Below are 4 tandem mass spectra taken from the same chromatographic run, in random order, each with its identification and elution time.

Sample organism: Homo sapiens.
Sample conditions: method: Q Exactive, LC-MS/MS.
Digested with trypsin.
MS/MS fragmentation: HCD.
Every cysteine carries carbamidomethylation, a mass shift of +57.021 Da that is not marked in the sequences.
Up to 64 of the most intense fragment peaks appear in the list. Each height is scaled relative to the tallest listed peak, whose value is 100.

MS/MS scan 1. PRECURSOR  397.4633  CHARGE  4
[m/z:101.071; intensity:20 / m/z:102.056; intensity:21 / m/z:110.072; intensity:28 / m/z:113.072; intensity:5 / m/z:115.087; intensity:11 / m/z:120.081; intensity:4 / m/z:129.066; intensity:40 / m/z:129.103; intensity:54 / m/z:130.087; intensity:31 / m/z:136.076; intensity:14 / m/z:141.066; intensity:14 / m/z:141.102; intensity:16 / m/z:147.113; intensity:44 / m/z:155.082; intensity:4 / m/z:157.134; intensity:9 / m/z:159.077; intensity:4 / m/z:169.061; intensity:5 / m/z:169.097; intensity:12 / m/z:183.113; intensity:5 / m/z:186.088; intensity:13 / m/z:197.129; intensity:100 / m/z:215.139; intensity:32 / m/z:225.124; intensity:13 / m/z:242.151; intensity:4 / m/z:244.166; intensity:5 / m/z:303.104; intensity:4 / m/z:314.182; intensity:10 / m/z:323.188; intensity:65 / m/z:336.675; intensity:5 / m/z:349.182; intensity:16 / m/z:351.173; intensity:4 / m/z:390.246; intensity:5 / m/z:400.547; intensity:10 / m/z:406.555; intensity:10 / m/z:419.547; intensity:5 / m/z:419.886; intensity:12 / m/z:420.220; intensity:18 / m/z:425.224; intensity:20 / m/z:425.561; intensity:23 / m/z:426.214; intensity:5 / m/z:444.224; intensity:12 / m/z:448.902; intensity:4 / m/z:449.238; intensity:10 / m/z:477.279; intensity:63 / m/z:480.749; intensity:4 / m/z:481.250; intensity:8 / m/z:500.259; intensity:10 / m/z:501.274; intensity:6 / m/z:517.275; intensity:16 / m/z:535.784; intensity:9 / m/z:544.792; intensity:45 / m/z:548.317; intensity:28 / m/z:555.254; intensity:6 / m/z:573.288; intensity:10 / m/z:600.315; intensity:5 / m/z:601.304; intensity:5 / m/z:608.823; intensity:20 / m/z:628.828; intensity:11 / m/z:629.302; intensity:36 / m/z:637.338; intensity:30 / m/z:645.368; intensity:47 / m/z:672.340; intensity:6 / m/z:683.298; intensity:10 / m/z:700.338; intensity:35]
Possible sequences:
  ELAGQSRAEPASSRK: 0.99
Identified fragments:
y1 147.113
y3 390.246
y4 477.279
y5 548.317
y6 645.368
y6 2+ 323.188
y9 2+ 501.274
y10 2+ 544.792
y11 2+ 608.823
y12 2+ 637.338
y12 3+ 425.224
y13 3+ 448.902
y1-H2O 129.103
y1-NH3 130.087
y6-H2O 2+ 314.182
y10-H2O 2+ 535.784
y11-NH3 2+ 600.315
y12-NH3 2+ 628.828
b2-H2O 225.124
a1 102.056
a2 215.139
internal-AG 129.066
internal-AS-H2O 141.066
internal-PA-CO 141.102
internal-AS 159.077
internal-PA 169.097
internal-GQ 186.088
internal-LAG 242.151
internal-SRAE 444.224
Q immonium 101.071
y12 3+ M+1 425.561
RT (min): 17.4

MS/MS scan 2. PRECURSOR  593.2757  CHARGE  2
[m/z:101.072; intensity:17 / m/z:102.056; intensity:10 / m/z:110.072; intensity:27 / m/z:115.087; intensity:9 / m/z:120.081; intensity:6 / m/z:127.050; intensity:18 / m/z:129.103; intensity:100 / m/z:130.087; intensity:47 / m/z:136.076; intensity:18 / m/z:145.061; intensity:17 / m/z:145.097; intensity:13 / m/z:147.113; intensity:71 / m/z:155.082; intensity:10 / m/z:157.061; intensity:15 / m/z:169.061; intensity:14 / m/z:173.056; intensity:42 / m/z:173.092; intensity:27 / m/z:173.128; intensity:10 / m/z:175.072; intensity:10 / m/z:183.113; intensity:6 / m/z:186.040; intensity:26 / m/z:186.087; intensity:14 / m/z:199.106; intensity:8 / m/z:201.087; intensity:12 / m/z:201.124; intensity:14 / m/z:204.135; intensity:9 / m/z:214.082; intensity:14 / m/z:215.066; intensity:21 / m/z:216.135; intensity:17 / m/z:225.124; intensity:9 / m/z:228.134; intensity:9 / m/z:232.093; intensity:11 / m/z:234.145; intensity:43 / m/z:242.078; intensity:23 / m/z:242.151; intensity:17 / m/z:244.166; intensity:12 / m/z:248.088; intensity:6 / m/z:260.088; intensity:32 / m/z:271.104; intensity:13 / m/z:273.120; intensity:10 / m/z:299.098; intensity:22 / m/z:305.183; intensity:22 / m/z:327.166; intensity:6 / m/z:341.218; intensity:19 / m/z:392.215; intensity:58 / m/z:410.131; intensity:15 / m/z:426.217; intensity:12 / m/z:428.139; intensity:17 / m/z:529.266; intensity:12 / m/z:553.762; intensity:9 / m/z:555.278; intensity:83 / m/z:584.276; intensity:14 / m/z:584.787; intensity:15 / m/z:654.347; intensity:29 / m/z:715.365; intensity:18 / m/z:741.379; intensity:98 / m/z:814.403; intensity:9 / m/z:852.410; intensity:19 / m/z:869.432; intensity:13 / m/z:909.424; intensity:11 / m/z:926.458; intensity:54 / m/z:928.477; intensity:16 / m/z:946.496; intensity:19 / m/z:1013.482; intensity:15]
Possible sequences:
  GN(deam)SGQSVYSASK: 0.99
Identified fragments:
y1 147.113
y2 234.145
y3 305.183
y4 392.215
y5 555.278
y6 654.347
y7 741.379
y8 869.432
y9 926.458
y10 1013.482
b2 173.056
b3 260.088
y1-H2O 129.103
y1-NH3 130.087
y2-H2O 216.135
y8-NH3 852.410
y8-H2O 2+ 426.217
y9-NH3 909.424
b3-H2O 242.078
b4-H2O 299.098
b5-NH3 428.139
a2 145.061
a3 232.093
internal-GQ 186.087
internal-SGQ 273.120
Q immonium 101.072
Y immonium 136.076
RT (min): 23.5

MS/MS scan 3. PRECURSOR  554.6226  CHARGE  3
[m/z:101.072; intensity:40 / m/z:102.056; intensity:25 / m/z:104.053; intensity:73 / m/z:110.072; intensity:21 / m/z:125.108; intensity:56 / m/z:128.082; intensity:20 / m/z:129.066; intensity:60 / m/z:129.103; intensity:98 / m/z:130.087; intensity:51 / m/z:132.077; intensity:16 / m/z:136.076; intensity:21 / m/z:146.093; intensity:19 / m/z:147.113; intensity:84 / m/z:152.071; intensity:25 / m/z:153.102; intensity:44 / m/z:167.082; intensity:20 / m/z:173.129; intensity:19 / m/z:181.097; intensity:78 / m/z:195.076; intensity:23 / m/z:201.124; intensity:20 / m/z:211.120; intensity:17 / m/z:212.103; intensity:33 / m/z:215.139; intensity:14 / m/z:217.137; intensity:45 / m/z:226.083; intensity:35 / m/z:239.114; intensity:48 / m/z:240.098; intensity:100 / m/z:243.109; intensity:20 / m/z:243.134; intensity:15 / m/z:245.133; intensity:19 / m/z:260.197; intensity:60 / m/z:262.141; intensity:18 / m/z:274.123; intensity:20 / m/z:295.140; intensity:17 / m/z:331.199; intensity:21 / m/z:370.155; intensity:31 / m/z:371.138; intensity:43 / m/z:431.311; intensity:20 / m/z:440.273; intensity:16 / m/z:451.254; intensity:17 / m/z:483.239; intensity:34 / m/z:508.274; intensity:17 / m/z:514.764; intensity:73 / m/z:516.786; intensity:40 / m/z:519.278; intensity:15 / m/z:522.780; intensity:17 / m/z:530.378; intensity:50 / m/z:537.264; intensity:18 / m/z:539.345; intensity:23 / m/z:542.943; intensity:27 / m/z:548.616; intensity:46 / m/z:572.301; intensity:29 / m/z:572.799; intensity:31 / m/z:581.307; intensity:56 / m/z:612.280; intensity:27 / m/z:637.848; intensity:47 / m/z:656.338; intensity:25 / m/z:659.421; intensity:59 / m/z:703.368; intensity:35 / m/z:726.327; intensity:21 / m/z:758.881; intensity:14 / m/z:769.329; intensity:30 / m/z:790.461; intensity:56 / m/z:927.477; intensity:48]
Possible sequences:
  QQMLENQMEVRKK: 0.99
Identified fragments:
y1 147.113
y3 431.311
y4 530.378
y5 659.421
y6 790.461
y8 2+ 516.786
y9 2+ 581.307
y10 2+ 637.848
y11 2+ 703.368
y1-H2O 129.103
y1-NH3 130.087
y7-NH3 2+ 451.254
y8-NH3 2+ 508.274
y9-H2O 2+ 572.301
y9-NH3 2+ 572.799
y12-NH3 2+ 758.881
b2-H2O 239.114
b2-NH3 240.098
b3-H2O 370.155
b3-NH3 371.138
b4-H2O 483.239
b5-H2O 612.280
b6-H2O 726.327
a1 101.072
prec-H2O 3+ 548.616
internal-LE-CO 215.139
internal-ML-CO 217.137
internal-NQ 243.109
internal-LE 243.134
internal-ML 245.133
E immonium 102.056
M immonium 104.053
RT (min): 33.1

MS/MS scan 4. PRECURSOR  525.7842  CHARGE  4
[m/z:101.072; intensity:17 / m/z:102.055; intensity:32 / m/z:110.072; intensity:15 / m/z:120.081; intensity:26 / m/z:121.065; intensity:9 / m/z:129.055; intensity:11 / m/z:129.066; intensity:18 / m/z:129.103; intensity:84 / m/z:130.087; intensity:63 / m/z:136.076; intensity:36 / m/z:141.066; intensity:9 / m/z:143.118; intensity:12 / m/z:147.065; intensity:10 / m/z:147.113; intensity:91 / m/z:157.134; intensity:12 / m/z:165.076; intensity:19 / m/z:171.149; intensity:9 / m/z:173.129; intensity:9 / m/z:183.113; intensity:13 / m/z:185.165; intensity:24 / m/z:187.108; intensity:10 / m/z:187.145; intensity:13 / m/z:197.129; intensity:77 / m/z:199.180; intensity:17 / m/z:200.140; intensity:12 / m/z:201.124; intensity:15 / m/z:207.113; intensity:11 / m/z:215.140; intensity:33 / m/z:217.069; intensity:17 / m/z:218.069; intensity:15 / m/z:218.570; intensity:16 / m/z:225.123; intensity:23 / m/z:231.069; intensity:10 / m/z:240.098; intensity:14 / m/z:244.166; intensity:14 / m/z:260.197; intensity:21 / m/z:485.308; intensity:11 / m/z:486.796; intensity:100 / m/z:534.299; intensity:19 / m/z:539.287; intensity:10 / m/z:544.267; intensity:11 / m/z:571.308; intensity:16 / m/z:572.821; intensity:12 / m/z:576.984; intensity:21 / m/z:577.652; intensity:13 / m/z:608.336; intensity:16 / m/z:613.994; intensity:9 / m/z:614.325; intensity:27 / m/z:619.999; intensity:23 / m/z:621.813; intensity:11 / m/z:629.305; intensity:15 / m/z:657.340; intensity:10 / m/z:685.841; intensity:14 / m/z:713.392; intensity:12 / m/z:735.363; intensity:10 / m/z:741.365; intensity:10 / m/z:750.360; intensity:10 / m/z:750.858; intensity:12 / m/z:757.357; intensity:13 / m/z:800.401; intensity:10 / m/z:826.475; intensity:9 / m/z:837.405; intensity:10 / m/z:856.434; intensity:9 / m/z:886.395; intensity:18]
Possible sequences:
  ELEQARASAGDTRQVEVLK: 0.99
Identified fragments:
y1 147.113
y2 260.197
y8 2+ 486.796
y10 2+ 572.821
y11 2+ 608.336
y15 3+ 534.299
y16 3+ 576.984
y17 3+ 619.999
y1-H2O 129.103
y1-NH3 130.087
b2-H2O 225.123
a1 102.055
a2 215.140
Q immonium 101.072
RT (min): 62.3